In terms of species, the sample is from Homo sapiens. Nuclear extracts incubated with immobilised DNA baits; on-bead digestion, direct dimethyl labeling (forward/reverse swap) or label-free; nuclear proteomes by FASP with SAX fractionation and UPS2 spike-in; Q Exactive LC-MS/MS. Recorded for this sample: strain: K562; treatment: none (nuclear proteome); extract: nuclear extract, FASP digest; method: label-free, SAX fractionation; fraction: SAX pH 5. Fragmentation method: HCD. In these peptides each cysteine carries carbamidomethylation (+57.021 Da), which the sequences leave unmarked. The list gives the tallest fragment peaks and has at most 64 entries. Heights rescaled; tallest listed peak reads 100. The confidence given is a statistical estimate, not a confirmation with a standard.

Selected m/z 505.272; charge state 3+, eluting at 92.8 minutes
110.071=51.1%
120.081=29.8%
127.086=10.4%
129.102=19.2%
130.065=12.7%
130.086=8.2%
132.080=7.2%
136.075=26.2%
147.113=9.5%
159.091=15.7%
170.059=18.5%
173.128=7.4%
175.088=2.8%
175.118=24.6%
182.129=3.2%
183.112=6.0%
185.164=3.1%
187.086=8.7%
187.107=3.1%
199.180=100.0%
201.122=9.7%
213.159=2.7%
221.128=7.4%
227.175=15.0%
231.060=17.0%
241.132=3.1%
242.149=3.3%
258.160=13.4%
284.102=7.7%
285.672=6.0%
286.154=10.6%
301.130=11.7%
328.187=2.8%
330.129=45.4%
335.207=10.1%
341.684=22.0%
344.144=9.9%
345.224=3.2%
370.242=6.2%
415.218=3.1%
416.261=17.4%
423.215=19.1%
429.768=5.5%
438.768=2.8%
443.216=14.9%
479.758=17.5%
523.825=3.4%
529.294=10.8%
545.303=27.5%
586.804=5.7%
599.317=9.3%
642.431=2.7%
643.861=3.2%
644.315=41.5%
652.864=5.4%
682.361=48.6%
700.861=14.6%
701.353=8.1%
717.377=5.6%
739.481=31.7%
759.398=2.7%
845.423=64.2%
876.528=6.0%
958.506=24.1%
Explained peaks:
y1 +R: 175.118
y3 +AV: 345.224
y4 +A: 416.261
y5 +E: 545.303
y6 +H: 682.361
y6(2+): 341.684
y7 +Y: 845.423
y7(2+): 423.215
y8 +I: 958.506
y8(2+): 479.758
y9(2+) +V: 529.294
y10(2+) +D: 586.804
y11(2+) +D: 644.315
y12(2+) +I: 700.861
b2 +LI: 227.175
a2: 199.180
internal VI-28: 185.164
internal VI: 213.159
internal DD: 231.060
internal AAV: 242.149
internal YH: 301.130
internal DVI: 328.187
internal DDV: 330.129
internal IDD: 344.144
internal IDDV: 443.216
imm. H: 110.071
imm. Y: 136.075
Plausible peptides: {"LIDDVIYHEAAVR": 0.99}
Formula: C68H108N18O21
Intensity explained: 66%
Protein match: Stalled ribosome sensor GCN1 (GCN1, Q92616)
Residues: 1164-1176